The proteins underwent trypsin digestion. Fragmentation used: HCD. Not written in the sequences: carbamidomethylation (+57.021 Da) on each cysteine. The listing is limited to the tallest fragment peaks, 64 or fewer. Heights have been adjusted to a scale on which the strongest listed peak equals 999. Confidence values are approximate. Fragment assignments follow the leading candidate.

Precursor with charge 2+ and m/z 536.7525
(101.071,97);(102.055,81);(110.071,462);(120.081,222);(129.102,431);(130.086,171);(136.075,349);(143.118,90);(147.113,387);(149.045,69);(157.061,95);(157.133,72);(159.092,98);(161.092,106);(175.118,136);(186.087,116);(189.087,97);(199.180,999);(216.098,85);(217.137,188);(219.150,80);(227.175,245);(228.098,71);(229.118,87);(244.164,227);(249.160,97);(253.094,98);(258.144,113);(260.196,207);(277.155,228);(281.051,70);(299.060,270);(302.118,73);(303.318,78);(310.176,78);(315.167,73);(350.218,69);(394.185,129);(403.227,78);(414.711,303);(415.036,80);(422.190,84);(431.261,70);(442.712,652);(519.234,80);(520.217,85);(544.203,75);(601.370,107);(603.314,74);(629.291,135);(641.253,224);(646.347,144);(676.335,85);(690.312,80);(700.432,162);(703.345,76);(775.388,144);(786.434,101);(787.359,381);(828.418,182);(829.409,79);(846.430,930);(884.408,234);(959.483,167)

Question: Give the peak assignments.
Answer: 147.113 -> y1 | 244.164 -> y2 | 690.312 -> y6 | 787.359 -> y7 | 394.185 -> y7++ | 884.408 -> y8 | 442.712 -> y8++ | 189.087 -> b2 | 129.102 -> y1-H2O | 130.086 -> y1-NH3 | 161.092 -> a2 | 258.144 -> a3 | 544.203 -> internal PEGME | 102.055 -> imm E

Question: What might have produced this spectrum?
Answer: {"TSPPEGMEPK": "99%"}
Probably co-isolated: IIAENTNVAK, 2+, precursor 536.80. Ions: 227.175 -> b2 | 431.261 -> y4 | 646.347 -> y6 | 775.388 -> y7 | 846.430 -> y8